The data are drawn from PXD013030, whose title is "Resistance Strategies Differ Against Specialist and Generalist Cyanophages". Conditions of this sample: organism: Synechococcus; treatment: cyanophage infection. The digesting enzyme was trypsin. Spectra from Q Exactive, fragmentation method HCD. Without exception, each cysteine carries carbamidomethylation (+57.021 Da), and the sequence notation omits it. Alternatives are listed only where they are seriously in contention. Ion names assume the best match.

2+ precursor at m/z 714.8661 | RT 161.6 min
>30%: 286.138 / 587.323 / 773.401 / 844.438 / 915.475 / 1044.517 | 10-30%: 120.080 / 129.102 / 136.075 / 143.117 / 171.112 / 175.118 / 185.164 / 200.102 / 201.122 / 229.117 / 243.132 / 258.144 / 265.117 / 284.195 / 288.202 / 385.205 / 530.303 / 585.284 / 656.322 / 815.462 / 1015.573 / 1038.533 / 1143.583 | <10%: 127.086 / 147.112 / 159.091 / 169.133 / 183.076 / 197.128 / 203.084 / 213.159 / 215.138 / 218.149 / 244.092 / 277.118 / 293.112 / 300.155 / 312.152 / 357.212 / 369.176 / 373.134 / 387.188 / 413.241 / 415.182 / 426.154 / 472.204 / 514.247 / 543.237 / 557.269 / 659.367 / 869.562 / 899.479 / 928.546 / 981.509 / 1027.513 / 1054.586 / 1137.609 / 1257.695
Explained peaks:
| m/z | ion |
|---|---|
| 175.118 | y_1 |
| 288.202 | y_2 |
| 530.303 | y_4 |
| 587.323 | y_5 |
| 773.401 | y_6 |
| 844.438 | y_7 |
| 915.475 | y_8 |
| 1044.517 | y_9 |
| 1143.583 | y_10 |
| 286.138 | b_3 |
| 385.205 | b_4 |
| 514.247 | b_5 |
| 585.284 | b_6 |
| 656.322 | b_7 |
| 258.144 | a_3 |
| 357.212 | a_4 |
| 185.164 | IV-CO internal |
| 201.122 | DI-CO internal |
| 213.159 | IV internal |
| 229.117 | DI internal |
| 300.155 | VEA internal |
| 159.091 | imm W |
Proposed peptide: GDIVEAAWGNQIR, near certain
PTMs: none
Chemical formula: C62H97N19O20
Mass error: +1.3 ppm
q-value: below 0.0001